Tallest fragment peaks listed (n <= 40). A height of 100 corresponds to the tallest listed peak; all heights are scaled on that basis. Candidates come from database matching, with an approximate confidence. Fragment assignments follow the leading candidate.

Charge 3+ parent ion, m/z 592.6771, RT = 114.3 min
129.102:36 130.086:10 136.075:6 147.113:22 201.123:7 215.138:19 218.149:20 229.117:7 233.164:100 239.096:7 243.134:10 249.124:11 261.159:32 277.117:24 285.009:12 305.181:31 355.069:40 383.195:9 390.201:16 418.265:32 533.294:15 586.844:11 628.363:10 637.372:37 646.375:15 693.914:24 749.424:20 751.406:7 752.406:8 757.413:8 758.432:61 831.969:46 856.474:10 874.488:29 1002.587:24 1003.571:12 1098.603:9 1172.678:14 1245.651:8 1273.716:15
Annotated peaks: y1 +K (147.113), y2 +A (218.149), y3 +S (305.181), y4 +I (418.265), y5 +D (533.294), y6 +I (646.375), y8 +DI (874.488), y9 +K (1002.587), y11 +GL (1172.678), y11^2 (586.844), y12 +T (1273.716), y12^2 (637.372), y13^2 +I (693.914), y14^2 +E (758.432), y15^2 +F (831.969), b2 +LF (261.159), b3 +E (390.201), y1-H2O (129.102), y1-NH3 (130.086), y2-NH3 (201.123), y6-H2O (628.363), y8-H2O (856.474), y14-H2O^2 (749.424), a2 (233.164), int IT (215.138), int DI (229.117), int EI (243.134), int FE-CO (249.124), int FE (277.117)
Likeliest peptide: LFEITGLKDIIDISAK
Estimated probability: 0.99
Modified residues: none
Chemical formula: C82H138N18O25
Share of listed intensity explained: 85%
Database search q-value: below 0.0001
Protein: Anti-sigma factor antagonist (BATR1942_21095, A0ABM5M601)
Organism: Bacillus atrophaeus

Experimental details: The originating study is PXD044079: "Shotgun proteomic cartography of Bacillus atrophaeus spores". Organism(s): Bacillus atrophaeus ATCC 9372. Conditions of this sample: strain: ATCC 9372; material: spores; extract: SDS-PAGE single band, trypsin digest. The proteins underwent trypsin digestion. The mass spectrometer used for acquisition was Q Exactive HF.